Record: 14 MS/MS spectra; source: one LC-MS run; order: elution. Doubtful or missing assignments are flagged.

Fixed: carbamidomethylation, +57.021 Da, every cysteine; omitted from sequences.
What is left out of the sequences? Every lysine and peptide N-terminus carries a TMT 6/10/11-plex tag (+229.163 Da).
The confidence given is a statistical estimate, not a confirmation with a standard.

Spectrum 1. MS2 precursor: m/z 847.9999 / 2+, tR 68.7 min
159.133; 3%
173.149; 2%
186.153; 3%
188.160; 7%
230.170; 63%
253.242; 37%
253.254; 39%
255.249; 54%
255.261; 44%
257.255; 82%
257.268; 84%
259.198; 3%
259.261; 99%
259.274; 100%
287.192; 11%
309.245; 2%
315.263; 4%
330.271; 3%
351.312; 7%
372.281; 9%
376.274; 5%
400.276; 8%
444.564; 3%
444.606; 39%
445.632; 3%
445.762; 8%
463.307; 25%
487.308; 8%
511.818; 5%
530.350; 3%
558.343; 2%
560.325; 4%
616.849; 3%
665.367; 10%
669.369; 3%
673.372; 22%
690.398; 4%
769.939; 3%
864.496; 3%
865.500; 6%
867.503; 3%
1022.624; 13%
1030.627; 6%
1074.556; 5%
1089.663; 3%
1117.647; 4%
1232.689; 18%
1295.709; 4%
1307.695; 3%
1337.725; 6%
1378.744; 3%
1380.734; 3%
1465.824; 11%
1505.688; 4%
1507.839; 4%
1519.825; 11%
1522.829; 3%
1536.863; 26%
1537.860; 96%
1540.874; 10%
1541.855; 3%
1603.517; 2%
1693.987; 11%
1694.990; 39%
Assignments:
* 376.274 = y1
* 463.307 = y2
* 665.367 = y4
* 1022.624 = y5
* 511.818 = y5(2+)
* 1295.709 = y8
* 287.192 = b1
* 400.276 = b2
* 487.308 = b3
* 558.343 = b4
* 673.372 = b5
* 1030.627 = b6
* 1232.689 = b8
* 616.849 = b8(2+)
* 560.325 = y3-H2O
* 259.198 = a1
* 372.281 = a2
* 530.350 = a4
* 1694.990 = parent
* 230.170 = whole tag
Rank 1: GLSADKSDSK, good
Chemical formula: C64[13C]12H130N15[15N]3O24; Residues whose order the peaks leave open: S7-D8

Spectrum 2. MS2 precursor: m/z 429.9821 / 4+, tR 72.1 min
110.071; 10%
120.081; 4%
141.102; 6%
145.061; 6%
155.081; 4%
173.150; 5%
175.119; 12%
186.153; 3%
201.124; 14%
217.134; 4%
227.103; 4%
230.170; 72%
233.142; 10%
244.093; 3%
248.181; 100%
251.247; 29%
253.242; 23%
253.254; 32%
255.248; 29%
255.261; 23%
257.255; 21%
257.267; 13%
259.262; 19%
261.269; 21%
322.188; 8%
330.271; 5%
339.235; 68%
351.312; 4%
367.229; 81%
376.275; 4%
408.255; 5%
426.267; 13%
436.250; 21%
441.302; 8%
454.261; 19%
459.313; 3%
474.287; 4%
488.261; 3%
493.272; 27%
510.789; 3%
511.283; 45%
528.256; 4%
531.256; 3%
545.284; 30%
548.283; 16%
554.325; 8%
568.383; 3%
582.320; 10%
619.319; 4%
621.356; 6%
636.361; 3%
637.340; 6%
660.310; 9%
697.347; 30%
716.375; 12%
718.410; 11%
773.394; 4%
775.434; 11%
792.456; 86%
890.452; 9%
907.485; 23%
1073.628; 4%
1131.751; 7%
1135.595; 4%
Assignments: none made
Rank 1: unknown

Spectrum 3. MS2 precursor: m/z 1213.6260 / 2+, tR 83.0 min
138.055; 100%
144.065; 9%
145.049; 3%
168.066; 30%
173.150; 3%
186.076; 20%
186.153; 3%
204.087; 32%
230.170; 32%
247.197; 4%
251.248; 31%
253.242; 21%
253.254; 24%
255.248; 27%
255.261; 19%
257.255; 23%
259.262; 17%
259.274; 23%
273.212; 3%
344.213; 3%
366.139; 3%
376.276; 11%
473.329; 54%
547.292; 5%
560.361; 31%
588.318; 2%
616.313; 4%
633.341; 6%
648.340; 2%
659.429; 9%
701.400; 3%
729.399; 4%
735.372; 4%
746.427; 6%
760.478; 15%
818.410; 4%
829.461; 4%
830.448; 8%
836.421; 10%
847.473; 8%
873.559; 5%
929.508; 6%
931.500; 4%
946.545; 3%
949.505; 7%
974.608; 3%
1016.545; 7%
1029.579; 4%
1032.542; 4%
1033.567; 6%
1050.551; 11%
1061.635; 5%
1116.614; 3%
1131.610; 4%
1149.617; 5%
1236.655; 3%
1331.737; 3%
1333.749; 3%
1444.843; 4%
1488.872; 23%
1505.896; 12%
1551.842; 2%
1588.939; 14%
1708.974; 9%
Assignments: none made
Rank 1: unassigned

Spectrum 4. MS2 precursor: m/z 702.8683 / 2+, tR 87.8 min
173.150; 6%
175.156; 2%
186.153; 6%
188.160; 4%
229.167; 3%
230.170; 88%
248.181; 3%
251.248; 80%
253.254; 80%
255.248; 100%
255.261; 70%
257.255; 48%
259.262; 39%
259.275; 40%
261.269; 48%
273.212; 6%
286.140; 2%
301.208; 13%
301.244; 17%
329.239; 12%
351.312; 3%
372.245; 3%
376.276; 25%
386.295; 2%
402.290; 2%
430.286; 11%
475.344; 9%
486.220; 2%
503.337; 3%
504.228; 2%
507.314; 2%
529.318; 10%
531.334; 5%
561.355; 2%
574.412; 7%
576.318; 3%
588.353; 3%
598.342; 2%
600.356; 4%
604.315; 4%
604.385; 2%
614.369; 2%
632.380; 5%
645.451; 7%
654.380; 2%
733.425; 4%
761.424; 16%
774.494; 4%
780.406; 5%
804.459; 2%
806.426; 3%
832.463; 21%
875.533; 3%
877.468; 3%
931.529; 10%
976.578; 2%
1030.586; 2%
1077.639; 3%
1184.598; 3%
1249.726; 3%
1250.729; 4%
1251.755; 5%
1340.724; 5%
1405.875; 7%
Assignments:
* 376.276 = y1
* 507.314 = y2
* 654.380 = y3
* 301.208 = b1
* 604.315 = b4
* 273.212 = a1
* 576.318 = a4
* 230.170 = whole tag
Rank 1: ASSEM(ox)FMK, good
Chemical formula: C55[13C]8H103N11[15N]2O18S2; Residues whose order the peaks leave open: S2-E4
Looks chimeric with: VTTTEAVVK, 2+, precursor 703.44. Ions: b2 430.286, y2 475.344, b3 531.334, y3 574.412, b4 632.380, y4 645.451, b5 761.424, y5 774.494, b6 832.463, b7 931.529, y8 1077.639

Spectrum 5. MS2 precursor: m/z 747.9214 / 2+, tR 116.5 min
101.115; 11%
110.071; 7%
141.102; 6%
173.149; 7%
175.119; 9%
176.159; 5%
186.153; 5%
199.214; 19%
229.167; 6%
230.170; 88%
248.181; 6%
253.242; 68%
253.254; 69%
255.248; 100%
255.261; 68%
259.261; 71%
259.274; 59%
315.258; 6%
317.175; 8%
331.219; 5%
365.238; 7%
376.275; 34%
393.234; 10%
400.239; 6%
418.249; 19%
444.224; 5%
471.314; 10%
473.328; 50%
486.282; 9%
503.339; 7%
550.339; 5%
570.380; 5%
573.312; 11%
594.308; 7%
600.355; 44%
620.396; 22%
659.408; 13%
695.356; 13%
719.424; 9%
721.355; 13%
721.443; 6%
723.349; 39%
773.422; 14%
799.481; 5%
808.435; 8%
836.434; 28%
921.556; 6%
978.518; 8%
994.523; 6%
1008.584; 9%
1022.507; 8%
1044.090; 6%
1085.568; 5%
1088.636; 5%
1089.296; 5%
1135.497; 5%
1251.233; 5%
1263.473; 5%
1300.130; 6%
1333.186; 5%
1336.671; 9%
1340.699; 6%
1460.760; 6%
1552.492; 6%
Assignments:
* 376.275 = y1
* 473.328 = y2
* 659.408 = y3
* 393.234 = b1
* 594.308 = b3
* 723.349 = b4
* 836.434 = b5
* 1022.507 = b6
* 365.238 = a1
* 695.356 = a4
* 808.435 = a5
* 994.523 = a6
* 230.170 = whole tag
Rank 1: YSNEIWPK, good
Chemical formula: C65[13C]8H109N13[15N]2O18; Residues whose order the peaks leave open: S2-N3

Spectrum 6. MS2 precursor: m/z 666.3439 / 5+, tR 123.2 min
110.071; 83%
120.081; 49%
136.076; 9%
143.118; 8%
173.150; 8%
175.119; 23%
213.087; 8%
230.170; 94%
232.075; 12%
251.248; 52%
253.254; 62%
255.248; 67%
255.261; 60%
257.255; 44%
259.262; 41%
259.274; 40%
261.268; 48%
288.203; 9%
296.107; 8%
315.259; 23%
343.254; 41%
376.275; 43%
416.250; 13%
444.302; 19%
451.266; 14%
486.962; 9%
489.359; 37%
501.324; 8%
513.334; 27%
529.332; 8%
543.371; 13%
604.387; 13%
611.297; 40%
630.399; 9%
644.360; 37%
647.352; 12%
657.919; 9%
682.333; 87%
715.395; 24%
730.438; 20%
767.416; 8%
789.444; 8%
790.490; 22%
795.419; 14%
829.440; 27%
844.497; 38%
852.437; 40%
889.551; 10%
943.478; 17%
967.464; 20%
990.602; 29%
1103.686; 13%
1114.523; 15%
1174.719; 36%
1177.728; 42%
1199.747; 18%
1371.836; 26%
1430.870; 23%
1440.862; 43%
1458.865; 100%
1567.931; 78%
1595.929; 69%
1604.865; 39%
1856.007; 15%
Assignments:
* 175.119 = y1
* 288.203 = y2
* 451.266 = y3
* 611.297 = y4
* 682.333 = y5
* 795.419 = y6
* 852.437 = y7
* 967.464 = y8
* 1114.523 = y9
* 1199.747 = b6
* 1371.836 = b8
* 1458.865 = b9
* 486.962 = b9(3+)
* 1595.929 = b10
* 1856.007 = b12
* 1440.862 = b9-H2O
* 1430.870 = a9
* 1567.931 = a10
* 110.071 = immonium H
* 120.081 = immonium F
* 136.076 = immonium Y
* 230.170 = whole tag
Rank 1: KVLREDTASHMETEQFDGIACYLR, firm
Chemical formula: C138[13C]8H233N37[15N]2O45S2; Residues whose order the peaks leave open: K1-D6, T7-A8, M11-E12, T13-Q15
Looks chimeric with: WLDANNLAEKEEFEHK, 4+, precursor 665.86. Ions: y1 376.275, y2 513.334, b2 529.332, b3 644.360, b4 715.395, y4 789.444, b5 829.440, b6 943.478, y9 1604.865

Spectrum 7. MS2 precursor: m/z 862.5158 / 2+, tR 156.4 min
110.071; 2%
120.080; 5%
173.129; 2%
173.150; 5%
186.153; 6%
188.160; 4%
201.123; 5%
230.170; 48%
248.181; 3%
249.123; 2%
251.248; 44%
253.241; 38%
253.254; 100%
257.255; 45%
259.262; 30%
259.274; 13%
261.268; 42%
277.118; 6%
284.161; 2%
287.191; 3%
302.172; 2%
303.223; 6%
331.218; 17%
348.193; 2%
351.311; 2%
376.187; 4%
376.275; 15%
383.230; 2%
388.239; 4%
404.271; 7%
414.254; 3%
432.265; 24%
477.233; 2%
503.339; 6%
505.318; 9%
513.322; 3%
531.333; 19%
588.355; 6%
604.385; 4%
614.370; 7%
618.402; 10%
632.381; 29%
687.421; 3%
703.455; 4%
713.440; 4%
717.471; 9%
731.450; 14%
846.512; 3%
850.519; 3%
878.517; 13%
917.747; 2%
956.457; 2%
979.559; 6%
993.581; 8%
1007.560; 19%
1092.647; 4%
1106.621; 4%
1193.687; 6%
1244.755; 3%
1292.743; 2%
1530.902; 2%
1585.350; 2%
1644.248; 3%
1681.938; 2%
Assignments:
* 376.275 = y1
* 505.318 = y2
* 618.402 = y3
* 717.471 = y4
* 846.512 = y5
* 993.581 = y6
* 1092.647 = y7
* 1193.687 = y8
* 331.218 = b1
* 432.265 = b2
* 531.333 = b3
* 632.381 = b4
* 731.450 = b5
* 878.517 = b6
* 1007.560 = b7
* 1106.621 = b8
* 414.254 = b2-H2O
* 513.322 = b3-H2O
* 614.370 = b4-H2O
* 713.440 = b5-H2O
* 303.223 = a1
* 404.271 = a2
* 503.339 = a3
* 604.385 = a4
* 703.455 = a5
* 850.519 = a6
* 979.559 = a7
* 284.161 = internal TVT-H2O
* 302.172 = internal TVT
* 348.193 = internal TVF
* 376.187 = internal VFE
* 477.233 = internal TVFE
* 120.080 = immonium F
* 230.170 = whole tag
Rank 1: TTVTVFEVLEK, firm
Chemical formula: C74[13C]8H136N14[15N]2O23; Residues whose order the peaks leave open: none

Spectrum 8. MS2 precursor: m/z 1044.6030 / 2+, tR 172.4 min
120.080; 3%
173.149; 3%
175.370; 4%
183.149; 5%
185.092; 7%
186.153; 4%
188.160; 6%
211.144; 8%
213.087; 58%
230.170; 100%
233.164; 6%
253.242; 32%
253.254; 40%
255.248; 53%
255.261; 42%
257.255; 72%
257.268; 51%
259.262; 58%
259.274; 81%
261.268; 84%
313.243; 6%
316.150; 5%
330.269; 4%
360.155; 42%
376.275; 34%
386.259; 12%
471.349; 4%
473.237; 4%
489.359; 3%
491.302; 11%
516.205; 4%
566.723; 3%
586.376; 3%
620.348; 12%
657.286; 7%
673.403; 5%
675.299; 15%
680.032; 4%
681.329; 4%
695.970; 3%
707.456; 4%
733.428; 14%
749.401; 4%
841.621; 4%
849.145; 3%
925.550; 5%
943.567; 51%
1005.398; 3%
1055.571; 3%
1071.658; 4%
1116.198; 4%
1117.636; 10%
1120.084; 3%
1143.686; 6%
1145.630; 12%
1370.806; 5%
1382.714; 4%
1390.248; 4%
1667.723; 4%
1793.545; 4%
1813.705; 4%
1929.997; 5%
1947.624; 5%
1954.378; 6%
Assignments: none made
Rank 1: none found

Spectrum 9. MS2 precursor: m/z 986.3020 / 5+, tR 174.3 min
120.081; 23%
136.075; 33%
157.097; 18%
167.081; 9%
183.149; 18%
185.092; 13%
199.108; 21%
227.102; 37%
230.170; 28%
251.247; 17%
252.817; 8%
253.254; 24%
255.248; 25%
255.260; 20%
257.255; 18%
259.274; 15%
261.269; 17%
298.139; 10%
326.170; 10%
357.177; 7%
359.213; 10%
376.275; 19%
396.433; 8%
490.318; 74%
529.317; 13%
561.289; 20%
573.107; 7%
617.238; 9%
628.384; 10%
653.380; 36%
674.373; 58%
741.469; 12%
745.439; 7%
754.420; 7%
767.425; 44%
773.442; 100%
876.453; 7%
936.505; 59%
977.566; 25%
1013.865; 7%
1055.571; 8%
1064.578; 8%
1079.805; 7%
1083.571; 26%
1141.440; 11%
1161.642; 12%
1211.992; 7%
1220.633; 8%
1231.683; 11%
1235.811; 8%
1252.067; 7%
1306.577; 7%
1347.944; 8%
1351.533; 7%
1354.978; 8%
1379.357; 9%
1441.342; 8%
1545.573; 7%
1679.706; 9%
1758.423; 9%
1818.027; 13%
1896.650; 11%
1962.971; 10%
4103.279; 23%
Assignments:
* 376.275 = y1
* 490.318 = y3
* 653.380 = y4
* 767.425 = y5
* 977.566 = y7
* 1161.642 = y9
* 359.213 = b1
* 561.289 = b3
* 674.373 = b4
* 773.442 = b5
* 936.505 = b6
* 1083.571 = b7
* 157.097 = internal PS-CO
* 167.081 = internal PS-H2O
* 185.092 = internal PS
* 199.108 = internal TP
* 227.102 = internal PE
* 298.139 = internal PEA
* 326.170 = internal PEV
* 357.177 = internal EVQ
* 120.081 = immonium F
* 136.075 = immonium Y
* 230.170 = whole tag
Rank 1: EMALVYFPSPEIDIDRPAM(ox)YPFTPEVQPEASPSPLNYGGK, good
Chemical formula: C220[13C]8H342N48[15N]2O67S2; Residues whose order the peaks leave open: M2-A3, P8-S31, P32-S33, P34-L35

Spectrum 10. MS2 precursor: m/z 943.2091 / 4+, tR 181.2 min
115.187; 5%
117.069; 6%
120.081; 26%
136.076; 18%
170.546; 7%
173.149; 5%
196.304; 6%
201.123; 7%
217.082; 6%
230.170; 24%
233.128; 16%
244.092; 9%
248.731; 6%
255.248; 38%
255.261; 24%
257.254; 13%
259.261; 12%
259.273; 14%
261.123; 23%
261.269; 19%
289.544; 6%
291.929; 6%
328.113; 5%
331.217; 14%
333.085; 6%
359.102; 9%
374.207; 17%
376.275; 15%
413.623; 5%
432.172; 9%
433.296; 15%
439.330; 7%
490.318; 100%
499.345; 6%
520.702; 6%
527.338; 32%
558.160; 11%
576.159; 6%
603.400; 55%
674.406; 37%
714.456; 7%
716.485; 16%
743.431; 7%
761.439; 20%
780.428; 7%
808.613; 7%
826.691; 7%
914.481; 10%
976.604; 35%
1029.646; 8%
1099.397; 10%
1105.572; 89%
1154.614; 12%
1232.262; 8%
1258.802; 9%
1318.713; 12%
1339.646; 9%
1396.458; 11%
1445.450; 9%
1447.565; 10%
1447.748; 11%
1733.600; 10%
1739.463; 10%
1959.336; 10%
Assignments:
* 376.275 = y1
* 433.296 = y2
* 490.318 = y3
* 603.400 = y4
* 716.485 = y5
* 976.604 = y7
* 331.217 = b1
* 527.338 = b3
* 674.406 = b4
* 761.439 = b5
* 1105.572 = b8
* 743.431 = b5-H2O
* 499.345 = a3
* 217.082 = internal SE
* 233.128 = internal PY-CO
* 244.092 = internal QD
* 261.123 = internal PY
* 333.085 = internal GCD
* 374.207 = internal PYL
* 432.172 = internal STQD
* 120.081 = immonium F
* 136.076 = immonium Y
* 230.170 = whole tag
Rank 1: TPVFSTQDIVECSEYSQGCDGGFPYLIGGK, good
Chemical formula: C161[13C]8H255N37[15N]2O54S2; Residues whose order the peaks leave open: P2-V3, T6-D8, I9-F23, P24-Y25

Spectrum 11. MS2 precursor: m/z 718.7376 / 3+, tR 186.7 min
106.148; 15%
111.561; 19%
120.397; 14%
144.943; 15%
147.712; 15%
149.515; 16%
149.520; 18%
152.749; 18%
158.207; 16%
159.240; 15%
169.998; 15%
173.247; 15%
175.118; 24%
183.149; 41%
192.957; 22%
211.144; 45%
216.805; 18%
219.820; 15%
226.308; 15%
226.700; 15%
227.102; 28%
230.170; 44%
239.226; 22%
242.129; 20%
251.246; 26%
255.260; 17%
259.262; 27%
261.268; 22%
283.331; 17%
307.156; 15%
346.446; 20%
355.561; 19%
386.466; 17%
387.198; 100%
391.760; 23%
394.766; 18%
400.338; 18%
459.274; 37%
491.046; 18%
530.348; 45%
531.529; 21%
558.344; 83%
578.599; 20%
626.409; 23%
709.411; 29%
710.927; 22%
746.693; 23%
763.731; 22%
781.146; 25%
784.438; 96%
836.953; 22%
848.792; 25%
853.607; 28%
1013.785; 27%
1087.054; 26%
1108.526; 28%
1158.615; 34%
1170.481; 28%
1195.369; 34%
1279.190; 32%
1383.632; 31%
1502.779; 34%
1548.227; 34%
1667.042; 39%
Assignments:
* 175.118 = y1
* 387.198 = y3
* 1158.615 = y10
* 459.274 = b3
* 558.344 = b4
* 784.438 = b6
* 530.348 = a4
* 230.170 = whole tag
Rank 1: TAGVPELVPLFVTVDPDR, good
Chemical formula: C96[13C]4H161N22[15N]O29; Residues whose order the peaks leave open: T1-G3, P5-E6, L7-V8, P9-D15, P16-D17

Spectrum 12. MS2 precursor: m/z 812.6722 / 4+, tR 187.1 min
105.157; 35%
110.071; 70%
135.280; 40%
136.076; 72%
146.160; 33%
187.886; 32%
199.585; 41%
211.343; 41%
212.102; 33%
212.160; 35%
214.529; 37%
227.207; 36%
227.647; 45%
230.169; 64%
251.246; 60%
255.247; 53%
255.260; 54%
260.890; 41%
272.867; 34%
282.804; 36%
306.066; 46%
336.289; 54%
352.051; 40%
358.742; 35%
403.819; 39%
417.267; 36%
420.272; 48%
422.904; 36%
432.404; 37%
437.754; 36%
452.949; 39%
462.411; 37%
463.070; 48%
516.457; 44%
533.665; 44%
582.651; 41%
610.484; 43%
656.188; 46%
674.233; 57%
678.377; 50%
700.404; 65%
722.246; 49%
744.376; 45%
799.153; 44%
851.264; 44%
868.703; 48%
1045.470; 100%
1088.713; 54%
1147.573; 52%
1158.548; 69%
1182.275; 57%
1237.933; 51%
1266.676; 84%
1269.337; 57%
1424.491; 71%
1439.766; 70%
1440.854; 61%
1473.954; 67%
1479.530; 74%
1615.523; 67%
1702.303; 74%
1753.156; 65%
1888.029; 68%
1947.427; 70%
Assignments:
* 678.377 = y6
* 1045.470 = b7
* 1158.548 = b8
* 110.071 = immonium H
* 136.076 = immonium Y
* 230.169 = whole tag
Rank 1: MTDTETHIPNVYEEVVGVVNITTLTSR, tentative

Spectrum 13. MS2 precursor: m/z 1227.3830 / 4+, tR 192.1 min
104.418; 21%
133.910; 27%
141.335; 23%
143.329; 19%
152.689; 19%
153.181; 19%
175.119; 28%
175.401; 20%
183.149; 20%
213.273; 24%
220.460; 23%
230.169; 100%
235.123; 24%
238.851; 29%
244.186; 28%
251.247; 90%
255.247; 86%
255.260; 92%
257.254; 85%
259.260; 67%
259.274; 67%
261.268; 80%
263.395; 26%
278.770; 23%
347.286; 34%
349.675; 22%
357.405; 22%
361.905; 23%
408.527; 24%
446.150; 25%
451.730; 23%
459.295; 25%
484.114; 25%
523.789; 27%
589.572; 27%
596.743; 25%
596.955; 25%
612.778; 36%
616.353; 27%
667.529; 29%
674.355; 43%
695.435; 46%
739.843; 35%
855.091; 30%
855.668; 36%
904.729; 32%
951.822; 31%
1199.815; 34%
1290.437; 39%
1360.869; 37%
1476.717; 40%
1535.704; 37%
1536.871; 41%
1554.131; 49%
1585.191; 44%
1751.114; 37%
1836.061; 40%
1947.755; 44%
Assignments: none made
Rank 1: unassigned

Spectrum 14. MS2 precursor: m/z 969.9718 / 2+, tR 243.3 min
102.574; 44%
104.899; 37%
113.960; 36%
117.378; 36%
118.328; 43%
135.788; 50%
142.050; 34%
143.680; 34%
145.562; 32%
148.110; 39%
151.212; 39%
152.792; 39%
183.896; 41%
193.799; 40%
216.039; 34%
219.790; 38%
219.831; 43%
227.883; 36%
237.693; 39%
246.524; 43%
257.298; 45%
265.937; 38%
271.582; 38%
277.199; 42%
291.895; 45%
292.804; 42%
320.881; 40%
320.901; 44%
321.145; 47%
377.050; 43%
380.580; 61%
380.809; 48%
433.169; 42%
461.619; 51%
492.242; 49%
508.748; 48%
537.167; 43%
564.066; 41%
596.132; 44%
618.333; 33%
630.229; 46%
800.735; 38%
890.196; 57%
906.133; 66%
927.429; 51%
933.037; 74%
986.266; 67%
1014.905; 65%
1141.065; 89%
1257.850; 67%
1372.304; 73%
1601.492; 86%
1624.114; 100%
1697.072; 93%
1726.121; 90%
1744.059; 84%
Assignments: none made
Rank 1: no reliable match

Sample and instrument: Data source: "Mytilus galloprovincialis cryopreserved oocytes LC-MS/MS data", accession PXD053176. Species sampled: Mytilus galloprovincialis. The sample: material: oocytes; multiplexed conditions: seawater control, DMSO 1.5 M, ethylene glycol 1.5 M, each cryoprotectant with flash freezing or monitored slow freezing; fraction: 5. Proteins were subjected to digestion with trypsin. The peptides were measured on LTQ Orbitrap Elite.